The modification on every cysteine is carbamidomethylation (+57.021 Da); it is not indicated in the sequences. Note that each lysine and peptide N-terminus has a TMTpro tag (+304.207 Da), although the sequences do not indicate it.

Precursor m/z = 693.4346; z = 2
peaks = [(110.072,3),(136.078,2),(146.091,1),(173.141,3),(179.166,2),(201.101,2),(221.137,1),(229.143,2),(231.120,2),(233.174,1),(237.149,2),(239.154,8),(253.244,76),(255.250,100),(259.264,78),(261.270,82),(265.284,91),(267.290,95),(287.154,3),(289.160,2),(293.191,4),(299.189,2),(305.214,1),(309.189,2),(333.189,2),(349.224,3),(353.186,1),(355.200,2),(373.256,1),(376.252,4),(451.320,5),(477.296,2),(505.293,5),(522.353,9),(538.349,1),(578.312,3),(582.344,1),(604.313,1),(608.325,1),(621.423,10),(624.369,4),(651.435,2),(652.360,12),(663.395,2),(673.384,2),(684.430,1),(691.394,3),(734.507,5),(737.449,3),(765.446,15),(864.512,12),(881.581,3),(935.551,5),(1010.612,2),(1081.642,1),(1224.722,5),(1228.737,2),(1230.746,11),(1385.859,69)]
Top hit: AEFIVAK
How sure: 0.85
Other contenders: nothing close
Calculated mass: 1384.8575 Da; Mass error: -2.1 ppm; Backbone bonds with an ion: 6 of 6; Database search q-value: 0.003; Specificity: one end was not made by the enzyme
Fragment assignments: y1 at 451.320; y2 at 522.353; y3 at 621.423; y4 at 734.507; y5 at 881.581; y6 at 1010.612; b1 at 376.252; b2 at 505.293; b3 at 652.360; b4 at 765.446; b5 at 864.512; b6 at 935.551; a2 at 477.296; a3 at 624.369; a4 at 737.449; parent-18^2 at 684.430; parent at 1385.859; cleaved tag at 305.214

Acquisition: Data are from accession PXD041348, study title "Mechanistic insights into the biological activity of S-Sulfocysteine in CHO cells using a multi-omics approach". The sample was prepared from Cricetulus griseus. Experimental condition: run type: fraction series; strain: CHO-K1 GS; material: cells; extract: tryptic peptides, high pH reversed-phase fraction; fraction: fraction 3. The protease used was trypsin. Mass spectrometer used: timsTOF Pro.